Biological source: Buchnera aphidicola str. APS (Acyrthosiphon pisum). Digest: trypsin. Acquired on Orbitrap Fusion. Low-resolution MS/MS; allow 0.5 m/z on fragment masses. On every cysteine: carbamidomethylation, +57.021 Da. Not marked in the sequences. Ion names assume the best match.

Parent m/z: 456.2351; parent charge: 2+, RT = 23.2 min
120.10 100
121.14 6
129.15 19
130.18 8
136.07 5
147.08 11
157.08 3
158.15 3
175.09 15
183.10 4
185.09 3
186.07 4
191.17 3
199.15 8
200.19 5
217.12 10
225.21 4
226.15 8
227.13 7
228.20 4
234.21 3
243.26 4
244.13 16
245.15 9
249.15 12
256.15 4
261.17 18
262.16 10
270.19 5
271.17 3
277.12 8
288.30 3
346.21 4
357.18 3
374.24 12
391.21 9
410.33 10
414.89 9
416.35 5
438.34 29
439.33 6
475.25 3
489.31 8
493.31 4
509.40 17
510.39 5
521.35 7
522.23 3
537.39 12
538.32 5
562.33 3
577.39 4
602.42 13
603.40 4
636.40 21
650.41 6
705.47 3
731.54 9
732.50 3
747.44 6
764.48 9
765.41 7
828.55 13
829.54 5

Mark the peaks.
[(129.15, "y1-H2O"), (147.08, "y1"), (234.21, "a2"), (243.26, "y2-H2O"), (244.13, "b2-H2O or y2-NH3"), (261.17, "y2"), (262.16, "b2"), (374.24, "y3"), (391.21, "b3"), (521.35, "y4"), (522.23, "y4+i"), (650.41, "y5"), (764.48, "y6"), (765.41, "b6")]

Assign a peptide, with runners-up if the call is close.
FNEFINK (prob. 99%)

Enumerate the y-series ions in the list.
y1, y2, y3, y4, y5 and y6.

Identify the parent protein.
6,7-dimethyl-8-ribityllumazine synthase (ribH, Q9ZNM0), residues 22 to 28.

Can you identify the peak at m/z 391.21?
m/z 391.21 is identified as b3, representing the first 3 residues (FNE), charge 1+.

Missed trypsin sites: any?
None present.